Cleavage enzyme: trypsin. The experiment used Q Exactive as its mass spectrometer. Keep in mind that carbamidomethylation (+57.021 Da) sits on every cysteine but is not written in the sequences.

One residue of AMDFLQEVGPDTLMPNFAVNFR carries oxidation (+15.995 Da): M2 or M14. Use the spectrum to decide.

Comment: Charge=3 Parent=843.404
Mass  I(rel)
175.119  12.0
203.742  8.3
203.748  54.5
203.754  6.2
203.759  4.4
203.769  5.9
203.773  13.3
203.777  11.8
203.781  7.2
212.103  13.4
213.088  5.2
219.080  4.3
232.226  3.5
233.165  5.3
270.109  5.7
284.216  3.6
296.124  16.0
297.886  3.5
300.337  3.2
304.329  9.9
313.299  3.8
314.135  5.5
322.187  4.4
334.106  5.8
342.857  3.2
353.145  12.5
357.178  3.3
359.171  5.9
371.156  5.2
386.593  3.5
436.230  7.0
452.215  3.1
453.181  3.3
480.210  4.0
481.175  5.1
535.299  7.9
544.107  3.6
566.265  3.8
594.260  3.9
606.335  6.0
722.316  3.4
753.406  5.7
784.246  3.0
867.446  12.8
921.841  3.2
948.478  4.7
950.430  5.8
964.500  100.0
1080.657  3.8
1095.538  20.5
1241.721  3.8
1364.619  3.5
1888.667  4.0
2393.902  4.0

Result: site M2, AM(+15.99)DFLQEVGPDTLMPNFAVNFR. Ion(s) b3 at 334.106, b8 at 950.430 and y9 at 1095.538: match for M2, no match for M14.

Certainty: 99%
Fragment ions:
y8	964.500
y9	1095.538
int(PDT-H2O)	296.124
int(PN)	212.103
y7	867.446
y1	175.119
y4	535.299
y3	436.230
y5	606.335
int(PNF)	359.171
b8	950.430
b3	334.106
y6	753.406
b3-CH4SO	270.109
int(PDT)	314.135
int(PD)	213.088
int(GPDT)	371.156
b4	481.175
y2	322.187
b2	219.080
b5	594.260
a5	566.265
b6	722.316
int(QEV)	357.178
a4	453.181